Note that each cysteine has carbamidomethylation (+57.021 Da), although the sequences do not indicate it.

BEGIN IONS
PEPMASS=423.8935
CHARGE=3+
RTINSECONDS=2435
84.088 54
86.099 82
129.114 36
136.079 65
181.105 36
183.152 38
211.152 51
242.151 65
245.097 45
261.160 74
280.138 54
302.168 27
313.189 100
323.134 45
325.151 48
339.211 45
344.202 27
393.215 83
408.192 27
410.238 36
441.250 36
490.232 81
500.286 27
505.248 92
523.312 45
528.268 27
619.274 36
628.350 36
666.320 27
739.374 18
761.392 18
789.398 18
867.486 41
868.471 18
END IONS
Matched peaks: 261.160 y2 +NK, 408.192 y3 +M[+15.9949], 505.248 y4 +P, 242.151 b2 +IQ, 313.189 b3 +A, 410.238 b4 +P, 441.250 y4-CH4SO, 393.215 b4-NH3
Best candidate: IQAPLQNPM[+15.9949]NK
Reliability: 99%
Modifications: oxidation on M9 | Chemical formula: C54H92N16O17S | Matched intensity: 33% | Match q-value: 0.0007

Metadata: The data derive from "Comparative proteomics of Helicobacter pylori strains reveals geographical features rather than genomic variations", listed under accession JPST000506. Sample details: organism: Helicobacter pylori. The protein sample was treated with trypsin for digestion.